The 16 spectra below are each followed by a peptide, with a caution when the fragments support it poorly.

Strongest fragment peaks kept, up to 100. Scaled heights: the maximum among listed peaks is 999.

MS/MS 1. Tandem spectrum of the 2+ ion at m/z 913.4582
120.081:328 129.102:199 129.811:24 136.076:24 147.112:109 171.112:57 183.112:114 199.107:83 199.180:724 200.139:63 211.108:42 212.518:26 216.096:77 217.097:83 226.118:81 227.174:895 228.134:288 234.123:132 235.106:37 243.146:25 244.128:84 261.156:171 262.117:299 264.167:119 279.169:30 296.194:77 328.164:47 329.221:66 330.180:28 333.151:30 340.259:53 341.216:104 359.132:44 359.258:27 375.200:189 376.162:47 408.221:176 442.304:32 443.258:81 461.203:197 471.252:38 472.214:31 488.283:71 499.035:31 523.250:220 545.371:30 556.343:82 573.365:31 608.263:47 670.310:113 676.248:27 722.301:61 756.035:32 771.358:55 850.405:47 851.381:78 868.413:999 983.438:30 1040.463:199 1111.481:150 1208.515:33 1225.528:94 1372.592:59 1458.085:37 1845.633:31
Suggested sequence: unidentified

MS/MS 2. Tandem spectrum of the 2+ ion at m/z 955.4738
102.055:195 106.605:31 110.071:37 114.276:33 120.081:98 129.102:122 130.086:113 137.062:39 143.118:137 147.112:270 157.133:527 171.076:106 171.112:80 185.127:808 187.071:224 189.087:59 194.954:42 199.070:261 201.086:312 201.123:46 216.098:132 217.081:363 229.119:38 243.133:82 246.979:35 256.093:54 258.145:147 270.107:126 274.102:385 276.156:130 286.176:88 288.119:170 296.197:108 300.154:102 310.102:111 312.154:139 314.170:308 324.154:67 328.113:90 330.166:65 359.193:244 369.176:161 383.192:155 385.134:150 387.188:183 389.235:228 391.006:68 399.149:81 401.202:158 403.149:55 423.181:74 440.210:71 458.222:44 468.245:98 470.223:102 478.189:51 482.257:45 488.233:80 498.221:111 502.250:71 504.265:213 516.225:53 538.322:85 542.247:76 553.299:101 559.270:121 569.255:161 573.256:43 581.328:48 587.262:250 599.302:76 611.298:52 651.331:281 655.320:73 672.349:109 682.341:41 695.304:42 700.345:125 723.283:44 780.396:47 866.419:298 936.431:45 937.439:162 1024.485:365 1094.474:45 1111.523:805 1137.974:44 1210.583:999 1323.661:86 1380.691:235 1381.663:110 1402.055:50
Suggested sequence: no confident match

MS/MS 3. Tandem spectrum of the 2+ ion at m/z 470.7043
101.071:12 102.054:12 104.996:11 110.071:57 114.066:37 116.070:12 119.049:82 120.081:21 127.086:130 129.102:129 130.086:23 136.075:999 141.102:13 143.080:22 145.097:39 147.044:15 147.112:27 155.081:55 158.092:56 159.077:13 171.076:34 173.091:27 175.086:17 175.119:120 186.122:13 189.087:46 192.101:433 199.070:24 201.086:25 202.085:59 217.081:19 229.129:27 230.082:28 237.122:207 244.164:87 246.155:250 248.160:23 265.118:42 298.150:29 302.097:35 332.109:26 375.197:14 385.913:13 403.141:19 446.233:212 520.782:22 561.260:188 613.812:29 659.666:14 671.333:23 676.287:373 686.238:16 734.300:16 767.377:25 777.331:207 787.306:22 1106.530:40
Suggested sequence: YTDDAEAR (99%)
PTMs: none
Peak labels:
136.08 Y immonium
676.29 y6
246.16 y2
446.23 y4
237.12 a2
777.33 y7
561.26 y5
175.12 y1
158.09 y1-17
189.09 internal TD-28
265.12 b2
302.10 internal DDA
173.09 internal AE-28
229.13 y2-17
332.11 internal TDD
201.09 internal AE
199.07 internal TD-18
217.08 internal TD
375.20 y3
102.05 E immonium

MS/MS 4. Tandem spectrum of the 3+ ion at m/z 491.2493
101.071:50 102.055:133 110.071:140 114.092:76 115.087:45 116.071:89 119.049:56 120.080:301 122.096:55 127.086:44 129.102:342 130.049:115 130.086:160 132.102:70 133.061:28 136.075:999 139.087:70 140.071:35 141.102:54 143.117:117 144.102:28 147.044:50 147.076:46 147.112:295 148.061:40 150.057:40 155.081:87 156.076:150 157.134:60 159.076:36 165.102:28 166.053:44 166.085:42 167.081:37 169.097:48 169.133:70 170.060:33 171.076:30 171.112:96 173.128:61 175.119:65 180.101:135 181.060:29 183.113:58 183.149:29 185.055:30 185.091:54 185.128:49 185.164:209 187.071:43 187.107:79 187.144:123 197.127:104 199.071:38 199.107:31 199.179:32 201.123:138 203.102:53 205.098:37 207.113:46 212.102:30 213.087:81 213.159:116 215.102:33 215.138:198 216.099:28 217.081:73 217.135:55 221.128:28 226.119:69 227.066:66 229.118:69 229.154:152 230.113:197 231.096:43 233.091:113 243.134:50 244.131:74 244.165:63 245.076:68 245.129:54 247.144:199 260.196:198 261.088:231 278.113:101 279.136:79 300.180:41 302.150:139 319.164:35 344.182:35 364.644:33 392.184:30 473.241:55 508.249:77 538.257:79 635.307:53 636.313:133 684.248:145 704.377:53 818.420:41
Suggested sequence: unknown

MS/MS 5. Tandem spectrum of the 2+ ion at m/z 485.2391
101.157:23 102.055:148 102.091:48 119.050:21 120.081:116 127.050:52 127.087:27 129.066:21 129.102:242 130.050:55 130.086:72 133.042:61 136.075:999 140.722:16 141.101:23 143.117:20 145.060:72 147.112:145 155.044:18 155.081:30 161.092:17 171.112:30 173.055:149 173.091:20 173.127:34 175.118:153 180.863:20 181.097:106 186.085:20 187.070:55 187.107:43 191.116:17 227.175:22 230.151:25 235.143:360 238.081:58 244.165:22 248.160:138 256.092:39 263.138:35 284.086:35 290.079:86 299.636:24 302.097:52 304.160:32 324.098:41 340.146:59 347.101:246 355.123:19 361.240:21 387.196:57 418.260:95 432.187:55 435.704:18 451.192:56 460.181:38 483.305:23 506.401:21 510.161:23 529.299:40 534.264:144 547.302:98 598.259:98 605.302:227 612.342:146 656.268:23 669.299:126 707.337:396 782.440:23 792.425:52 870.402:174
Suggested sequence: VYC[+57.0215]EGITK (98%)
PTMs: carbamidomethylation on C3
Peak labels:
136.08 Y immonium
707.34 y6
235.14 a2
347.10 internal C[+57.0215]EG
129.10 y1-18
870.40 y7
102.06 E immonium
147.11 y1
248.16 y2
547.30 y5
418.26 y4
290.08 internal C[+57.0215]E
130.09 y1-17
133.04 C(cam) immonium
187.07 internal EG
324.10 internal YC[+57.0215]
529.30 y5-18
460.18 internal C[+57.0215]EGI
263.14 b2
171.11 internal GI
230.15 y2-18
510.16 internal YC[+57.0215]EG
361.24 y3
143.12 internal GI-28
435.70 y7^2+

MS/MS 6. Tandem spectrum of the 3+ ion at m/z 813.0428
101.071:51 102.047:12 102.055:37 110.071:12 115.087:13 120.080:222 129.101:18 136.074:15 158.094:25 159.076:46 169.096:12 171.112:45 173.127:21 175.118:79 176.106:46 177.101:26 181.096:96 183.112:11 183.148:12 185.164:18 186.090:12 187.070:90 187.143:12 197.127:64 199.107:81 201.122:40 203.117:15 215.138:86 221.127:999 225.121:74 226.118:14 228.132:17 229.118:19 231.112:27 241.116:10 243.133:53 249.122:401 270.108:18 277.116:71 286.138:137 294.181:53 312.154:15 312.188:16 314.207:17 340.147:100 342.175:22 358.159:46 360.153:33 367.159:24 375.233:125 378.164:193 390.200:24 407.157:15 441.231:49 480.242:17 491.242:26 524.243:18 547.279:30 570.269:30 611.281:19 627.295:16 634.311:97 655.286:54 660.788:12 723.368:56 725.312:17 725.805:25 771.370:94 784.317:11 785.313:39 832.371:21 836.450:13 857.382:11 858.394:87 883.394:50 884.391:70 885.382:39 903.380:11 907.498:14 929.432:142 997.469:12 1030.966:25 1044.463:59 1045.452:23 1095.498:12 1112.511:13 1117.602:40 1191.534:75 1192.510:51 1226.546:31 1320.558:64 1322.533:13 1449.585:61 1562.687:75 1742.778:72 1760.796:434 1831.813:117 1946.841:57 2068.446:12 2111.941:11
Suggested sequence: none found

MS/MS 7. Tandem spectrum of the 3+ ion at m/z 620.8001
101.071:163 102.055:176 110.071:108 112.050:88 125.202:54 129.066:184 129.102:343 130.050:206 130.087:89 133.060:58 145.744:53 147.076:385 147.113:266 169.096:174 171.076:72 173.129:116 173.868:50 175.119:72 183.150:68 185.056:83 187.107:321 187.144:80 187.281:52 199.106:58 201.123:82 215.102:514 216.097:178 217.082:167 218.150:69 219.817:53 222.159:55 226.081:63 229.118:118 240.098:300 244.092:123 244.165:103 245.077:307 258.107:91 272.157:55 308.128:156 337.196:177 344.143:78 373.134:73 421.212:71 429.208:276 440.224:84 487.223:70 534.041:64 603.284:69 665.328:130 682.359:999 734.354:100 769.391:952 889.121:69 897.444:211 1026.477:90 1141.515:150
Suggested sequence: unidentified

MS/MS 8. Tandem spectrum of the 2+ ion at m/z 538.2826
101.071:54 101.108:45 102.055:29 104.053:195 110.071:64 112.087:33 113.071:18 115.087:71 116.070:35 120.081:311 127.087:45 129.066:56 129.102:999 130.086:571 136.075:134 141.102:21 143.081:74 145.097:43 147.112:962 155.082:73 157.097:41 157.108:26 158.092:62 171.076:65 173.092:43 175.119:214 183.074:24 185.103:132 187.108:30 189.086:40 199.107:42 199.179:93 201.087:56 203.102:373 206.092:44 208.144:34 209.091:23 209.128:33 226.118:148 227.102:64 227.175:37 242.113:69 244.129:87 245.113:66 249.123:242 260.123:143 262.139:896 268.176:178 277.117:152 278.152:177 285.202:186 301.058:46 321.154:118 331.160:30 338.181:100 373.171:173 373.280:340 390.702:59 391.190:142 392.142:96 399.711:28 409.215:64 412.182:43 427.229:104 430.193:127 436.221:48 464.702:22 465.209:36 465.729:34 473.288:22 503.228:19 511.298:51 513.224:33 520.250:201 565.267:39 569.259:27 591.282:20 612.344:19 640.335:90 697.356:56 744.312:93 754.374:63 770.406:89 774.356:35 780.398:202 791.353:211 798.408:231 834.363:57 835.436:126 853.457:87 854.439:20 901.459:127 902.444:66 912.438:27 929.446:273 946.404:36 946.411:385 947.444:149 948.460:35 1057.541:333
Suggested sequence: KRPEEGTMK (90%)
PTMs: none
Peak labels:
129.10 y1-18
147.11 y1
130.09 y1-17
929.45 b8
798.41 b7
791.35 y7
780.40 b7-18
104.05 M immonium
285.20 b2
268.18 b2-17
278.15 y2
947.44 y8
391.19 b7-17^2+
901.46 a8
640.34 b5
390.70 b7-18^2+
697.36 b6
511.30 b4
436.22 y4
101.11 a1
565.27 y5
465.73 y8-17^2+
112.09 R-17 immonium
102.06 E immonium
399.71 b7^2+
912.44 b8-17
612.34 a5

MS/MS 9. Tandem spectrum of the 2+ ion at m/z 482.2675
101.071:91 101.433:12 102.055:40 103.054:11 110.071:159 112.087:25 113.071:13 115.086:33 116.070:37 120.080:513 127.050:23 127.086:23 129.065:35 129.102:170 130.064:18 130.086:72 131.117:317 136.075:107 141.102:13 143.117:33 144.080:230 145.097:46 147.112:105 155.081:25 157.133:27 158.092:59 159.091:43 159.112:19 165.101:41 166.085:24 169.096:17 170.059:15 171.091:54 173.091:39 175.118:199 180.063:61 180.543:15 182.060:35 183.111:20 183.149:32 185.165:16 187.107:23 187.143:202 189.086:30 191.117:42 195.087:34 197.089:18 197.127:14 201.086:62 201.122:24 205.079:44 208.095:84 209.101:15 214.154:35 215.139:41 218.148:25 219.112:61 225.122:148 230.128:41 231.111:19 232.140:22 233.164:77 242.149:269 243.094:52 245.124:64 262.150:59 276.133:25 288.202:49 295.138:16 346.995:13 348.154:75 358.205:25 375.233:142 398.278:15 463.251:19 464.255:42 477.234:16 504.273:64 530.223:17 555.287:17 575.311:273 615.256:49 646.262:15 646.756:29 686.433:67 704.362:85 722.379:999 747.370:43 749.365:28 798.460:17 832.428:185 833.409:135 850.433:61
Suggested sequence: IQFAEISR (99%)
PTMs: none
Peak labels:
722.38 y6
120.08 F immonium
575.31 y5
242.15 b2
175.12 y1
832.43 y7-18
225.12 b2-17
375.23 y3
833.41 y7-17
101.07 Q immonium
704.36 y6-18
348.15 internal FAE
504.27 y4
245.12 y2-17
201.09 internal AE
219.11 internal FA
850.43 y7
158.09 y1-17
262.15 y2
191.12 internal FA-28
102.06 E immonium
173.09 internal AE-28
214.15 a2
358.21 y3-17
112.09 R-17 immonium
276.13 internal QF
201.12 internal IS
183.11 internal IS-18

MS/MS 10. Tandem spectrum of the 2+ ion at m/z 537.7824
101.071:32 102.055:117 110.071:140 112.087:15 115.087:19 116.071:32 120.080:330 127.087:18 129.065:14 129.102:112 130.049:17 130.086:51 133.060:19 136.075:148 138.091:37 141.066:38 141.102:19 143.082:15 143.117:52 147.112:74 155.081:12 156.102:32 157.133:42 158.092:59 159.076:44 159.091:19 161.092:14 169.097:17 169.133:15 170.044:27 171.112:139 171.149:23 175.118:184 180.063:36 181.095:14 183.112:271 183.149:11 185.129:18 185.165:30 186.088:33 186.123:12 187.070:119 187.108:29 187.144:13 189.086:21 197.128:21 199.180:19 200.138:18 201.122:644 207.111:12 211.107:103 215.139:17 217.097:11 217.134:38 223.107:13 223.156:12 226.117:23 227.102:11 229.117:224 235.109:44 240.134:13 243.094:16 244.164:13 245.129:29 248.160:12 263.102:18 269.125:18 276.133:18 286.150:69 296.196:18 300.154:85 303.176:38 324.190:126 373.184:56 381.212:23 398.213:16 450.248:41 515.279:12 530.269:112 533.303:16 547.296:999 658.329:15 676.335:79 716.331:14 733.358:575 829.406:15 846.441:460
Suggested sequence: EVLGEPFQR (99%)
PTMs: none
Peak labels:
547.30 y4
201.12 a2
733.36 y6
846.44 y7
120.08 F immonium
229.12 b2
175.12 y1
171.11 internal LG
324.19 b3-18
187.07 internal GE
102.06 a1
530.27 y4-17
211.11 b2-18
300.15 internal LGE
676.34 y5
286.15 y2-17
158.09 y1-17
373.18 internal PFQ
143.12 internal LG-28
159.08 internal GE-28
450.25 y3
217.13 internal PF-28
303.18 y2
101.07 Q immonium
245.13 internal PF
381.21 b4-18
276.13 internal FQ
658.33 y5-18
112.09 R-17 immonium
716.33 y6-17
227.10 internal EP

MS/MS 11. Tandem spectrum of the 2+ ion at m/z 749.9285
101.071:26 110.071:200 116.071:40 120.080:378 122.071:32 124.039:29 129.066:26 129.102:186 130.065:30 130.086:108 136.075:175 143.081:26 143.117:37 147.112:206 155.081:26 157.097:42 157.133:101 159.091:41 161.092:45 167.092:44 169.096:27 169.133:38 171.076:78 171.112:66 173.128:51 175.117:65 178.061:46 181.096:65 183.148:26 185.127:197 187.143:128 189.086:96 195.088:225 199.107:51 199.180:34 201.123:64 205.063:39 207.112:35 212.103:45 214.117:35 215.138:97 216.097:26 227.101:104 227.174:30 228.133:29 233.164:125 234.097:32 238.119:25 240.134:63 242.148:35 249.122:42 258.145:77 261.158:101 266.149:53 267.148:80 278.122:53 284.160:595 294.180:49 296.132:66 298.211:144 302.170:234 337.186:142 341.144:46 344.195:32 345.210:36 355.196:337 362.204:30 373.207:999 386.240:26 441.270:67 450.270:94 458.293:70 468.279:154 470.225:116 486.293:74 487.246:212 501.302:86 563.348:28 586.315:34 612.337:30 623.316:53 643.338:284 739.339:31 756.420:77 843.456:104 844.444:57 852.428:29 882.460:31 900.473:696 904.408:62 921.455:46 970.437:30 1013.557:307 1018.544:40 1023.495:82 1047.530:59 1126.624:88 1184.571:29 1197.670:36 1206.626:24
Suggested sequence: SATLLISFLFSTAK (25%) or something unlisted (75%)
Peak labels:
373.21 b4
900.47 y8
120.08 F immonium
355.20 b4-18
1013.56 y9
302.17 y3-17
147.11 y1
129.10 y1-18
468.28 b5-18
130.09 y1-17
486.29 b5
458.29 a5
201.12 y2-17
345.21 a4
882.46 y8-18

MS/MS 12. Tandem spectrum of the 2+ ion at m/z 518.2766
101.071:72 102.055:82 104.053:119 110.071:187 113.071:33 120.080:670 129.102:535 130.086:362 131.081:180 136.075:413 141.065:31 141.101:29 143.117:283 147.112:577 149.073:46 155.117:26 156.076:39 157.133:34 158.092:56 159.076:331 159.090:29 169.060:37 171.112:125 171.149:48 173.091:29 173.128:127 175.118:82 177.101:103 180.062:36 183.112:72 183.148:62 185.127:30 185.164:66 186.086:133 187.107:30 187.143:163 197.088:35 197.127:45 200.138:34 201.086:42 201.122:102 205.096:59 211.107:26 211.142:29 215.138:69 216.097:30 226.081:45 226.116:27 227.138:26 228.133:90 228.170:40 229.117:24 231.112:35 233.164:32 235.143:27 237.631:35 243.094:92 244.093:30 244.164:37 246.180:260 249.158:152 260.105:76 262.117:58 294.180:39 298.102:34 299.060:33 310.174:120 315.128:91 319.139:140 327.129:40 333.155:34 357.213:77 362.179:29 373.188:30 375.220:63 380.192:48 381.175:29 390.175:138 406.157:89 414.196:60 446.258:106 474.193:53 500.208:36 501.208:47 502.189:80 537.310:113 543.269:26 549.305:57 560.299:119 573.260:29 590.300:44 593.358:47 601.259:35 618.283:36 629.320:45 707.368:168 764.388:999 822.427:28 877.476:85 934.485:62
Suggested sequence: TGIGFNAEVK (99%)
PTMs: none
Peak labels:
764.39 y7
120.08 F immonium
147.11 y1
129.10 y1-18
130.09 y1-17
159.08 b2
143.12 internal GI-28
246.18 y2
131.08 a2
707.37 y6
319.14 internal GFN
390.18 internal GFNA
186.09 internal NA
171.11 internal GI
560.30 y5
446.26 y4
177.10 internal GF-28
201.12 internal EV-28
315.13 internal NAE
228.13 internal GIG
877.48 y8
102.06 E immonium
357.21 y3-18
375.22 y3
934.49 y9
414.20 internal NAEV
205.10 internal GF
262.12 internal FN
158.09 internal NA-28
201.09 internal AE
228.17 y2-18
244.16 a3
333.16 internal FNA
141.07 b2-18
173.09 internal AE-28
573.26 b6-17
543.27 y5-17
211.11 internal EV-18
229.12 internal EV

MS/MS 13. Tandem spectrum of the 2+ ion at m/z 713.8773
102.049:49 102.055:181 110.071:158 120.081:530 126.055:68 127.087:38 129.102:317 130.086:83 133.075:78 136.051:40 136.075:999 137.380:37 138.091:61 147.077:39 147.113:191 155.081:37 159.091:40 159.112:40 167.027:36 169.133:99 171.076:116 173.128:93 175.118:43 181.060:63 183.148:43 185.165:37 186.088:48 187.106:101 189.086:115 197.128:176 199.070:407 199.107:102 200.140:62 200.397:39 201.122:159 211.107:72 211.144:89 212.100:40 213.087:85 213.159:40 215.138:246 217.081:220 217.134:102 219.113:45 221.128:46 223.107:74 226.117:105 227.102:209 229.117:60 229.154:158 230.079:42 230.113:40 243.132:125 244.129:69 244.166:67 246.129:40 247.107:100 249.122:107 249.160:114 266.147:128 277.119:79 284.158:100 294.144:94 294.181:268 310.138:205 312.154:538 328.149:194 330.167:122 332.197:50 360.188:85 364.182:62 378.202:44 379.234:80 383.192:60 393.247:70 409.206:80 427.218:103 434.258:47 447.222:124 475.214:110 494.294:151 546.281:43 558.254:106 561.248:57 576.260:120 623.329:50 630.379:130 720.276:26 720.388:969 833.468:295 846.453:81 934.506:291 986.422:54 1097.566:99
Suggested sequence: not identified

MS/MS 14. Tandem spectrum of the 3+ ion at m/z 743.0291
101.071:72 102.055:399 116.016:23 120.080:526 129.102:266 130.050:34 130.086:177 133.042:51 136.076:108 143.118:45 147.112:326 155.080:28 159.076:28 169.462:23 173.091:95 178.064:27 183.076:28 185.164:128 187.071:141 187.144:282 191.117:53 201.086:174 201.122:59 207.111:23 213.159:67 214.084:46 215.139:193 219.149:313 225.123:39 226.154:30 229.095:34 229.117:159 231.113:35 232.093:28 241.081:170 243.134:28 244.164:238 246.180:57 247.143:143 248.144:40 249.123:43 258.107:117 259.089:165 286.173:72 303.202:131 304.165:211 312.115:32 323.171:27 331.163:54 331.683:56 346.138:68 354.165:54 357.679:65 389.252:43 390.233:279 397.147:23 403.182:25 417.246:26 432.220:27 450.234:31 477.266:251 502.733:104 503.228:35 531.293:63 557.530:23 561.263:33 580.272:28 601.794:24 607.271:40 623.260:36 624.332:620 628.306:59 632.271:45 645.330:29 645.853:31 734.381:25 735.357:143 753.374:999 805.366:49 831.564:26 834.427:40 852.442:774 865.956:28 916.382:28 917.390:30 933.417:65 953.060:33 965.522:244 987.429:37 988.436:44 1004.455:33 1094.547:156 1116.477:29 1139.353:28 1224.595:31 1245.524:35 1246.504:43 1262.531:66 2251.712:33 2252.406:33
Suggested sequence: unidentified

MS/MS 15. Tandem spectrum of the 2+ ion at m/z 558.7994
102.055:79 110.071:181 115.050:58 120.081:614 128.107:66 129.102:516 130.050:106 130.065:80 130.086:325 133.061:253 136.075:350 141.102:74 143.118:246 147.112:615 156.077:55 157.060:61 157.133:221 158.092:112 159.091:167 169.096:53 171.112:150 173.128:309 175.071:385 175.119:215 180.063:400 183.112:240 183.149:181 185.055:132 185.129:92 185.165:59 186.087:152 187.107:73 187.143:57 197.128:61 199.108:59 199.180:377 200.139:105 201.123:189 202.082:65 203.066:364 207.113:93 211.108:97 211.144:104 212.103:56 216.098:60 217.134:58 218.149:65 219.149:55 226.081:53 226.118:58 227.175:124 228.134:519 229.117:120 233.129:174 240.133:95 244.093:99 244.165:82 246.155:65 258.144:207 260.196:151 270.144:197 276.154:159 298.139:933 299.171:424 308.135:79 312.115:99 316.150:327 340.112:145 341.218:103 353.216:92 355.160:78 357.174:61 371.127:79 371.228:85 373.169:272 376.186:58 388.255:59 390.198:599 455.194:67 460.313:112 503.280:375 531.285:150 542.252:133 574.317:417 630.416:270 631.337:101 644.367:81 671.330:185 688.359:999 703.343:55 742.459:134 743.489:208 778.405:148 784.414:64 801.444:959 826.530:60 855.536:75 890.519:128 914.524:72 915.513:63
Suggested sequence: DSILNALNEK (99%)
PTMs: none
Peak labels:
688.36 y6
801.44 y7
298.14 b3-18
147.11 y1
390.20 y3
129.10 y1-18
299.17 internal LNA
574.32 y5
175.07 a2
503.28 y4
203.07 b2
316.15 b3
130.09 y1-17
373.17 y3-17
258.14 y2-18
671.33 y6-17
276.15 y2
185.06 b2-18
341.22 internal ILN
102.06 E immonium
914.52 y8
784.41 y7-17
357.17 internal LNE

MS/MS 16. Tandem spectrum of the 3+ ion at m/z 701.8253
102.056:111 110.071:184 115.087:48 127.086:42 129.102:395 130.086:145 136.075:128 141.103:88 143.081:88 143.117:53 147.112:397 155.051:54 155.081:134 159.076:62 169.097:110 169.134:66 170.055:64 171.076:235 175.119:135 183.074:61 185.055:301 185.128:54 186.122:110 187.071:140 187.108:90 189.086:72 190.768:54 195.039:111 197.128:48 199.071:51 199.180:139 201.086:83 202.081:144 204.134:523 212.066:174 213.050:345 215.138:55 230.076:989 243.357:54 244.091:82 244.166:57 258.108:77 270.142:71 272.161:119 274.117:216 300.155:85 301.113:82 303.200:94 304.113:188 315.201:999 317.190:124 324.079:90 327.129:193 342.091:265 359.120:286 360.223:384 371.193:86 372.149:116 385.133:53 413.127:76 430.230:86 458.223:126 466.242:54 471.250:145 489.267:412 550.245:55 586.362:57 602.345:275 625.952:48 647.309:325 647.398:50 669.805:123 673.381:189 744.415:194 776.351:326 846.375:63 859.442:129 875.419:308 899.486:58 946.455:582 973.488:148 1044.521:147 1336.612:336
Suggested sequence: not identified

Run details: Digestion: trypsin. Instrument | Q Exactive. These are deconvoluted peaks, so an ion of higher charge, the precursor included, can appear at its 1+ m/z.